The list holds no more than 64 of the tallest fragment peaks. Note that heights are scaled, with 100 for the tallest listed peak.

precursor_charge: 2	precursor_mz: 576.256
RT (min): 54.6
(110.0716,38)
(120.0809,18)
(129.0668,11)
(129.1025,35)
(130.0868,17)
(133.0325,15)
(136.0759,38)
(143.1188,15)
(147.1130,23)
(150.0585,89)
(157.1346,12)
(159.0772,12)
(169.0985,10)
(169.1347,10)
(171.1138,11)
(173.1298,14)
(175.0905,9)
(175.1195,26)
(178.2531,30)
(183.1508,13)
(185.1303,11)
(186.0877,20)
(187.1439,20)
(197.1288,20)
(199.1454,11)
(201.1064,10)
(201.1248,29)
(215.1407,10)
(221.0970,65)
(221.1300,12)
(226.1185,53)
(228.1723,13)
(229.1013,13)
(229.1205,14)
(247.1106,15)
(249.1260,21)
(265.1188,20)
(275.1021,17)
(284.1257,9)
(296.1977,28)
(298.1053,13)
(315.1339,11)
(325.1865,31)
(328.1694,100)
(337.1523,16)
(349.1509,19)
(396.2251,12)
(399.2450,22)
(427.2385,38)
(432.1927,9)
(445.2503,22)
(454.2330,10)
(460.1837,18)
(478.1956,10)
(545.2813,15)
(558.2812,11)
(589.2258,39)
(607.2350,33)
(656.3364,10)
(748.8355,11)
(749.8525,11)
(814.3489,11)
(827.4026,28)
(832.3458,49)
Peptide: EYGQEPQVAM
Match probability: 99%
Other possibilities: none close
Modified residues: none
Chemical formula: C49H74N12O18S
Explained intensity: 34%
Bonds covered: 5 of 9
Measured neutral mass: 1150.497 Da
Specificity: one end was not made by the enzyme
Residues whose order the peaks leave open: E1-Q4, P6-Q7
Annotated peaks: y1 +M (150.0585) | y2 +A (221.0970) | y5 +PQV (545.2813) | b4 (478.1956) | b5 +E (607.2350) | b7 +PQ (832.3458) | b2-H2O (275.1021) | b4-H2O (460.1837) | b5-H2O (589.2258) | b7-H2O (814.3489) | a2 (265.1188) | internal-PQV (325.1865) | internal-YGQ (349.1509) | internal-PQVA (396.2251) | internal-EPQV (454.2330) | imm(Y) (136.0759)

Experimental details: The sample is from Moorella thermoacetica ATCC 39073. Proteomics of the Moorella thermoacetica-CdS photosynthetic biohybrid system, aiming to clarify electron transport, CO2 fixation and energy production. Sample conditions: strain: ATCC 39073. The peptides result from digestion with trypsin. Fragmentation by HCD; spectra measured on Orbitrap Fusion Lumos.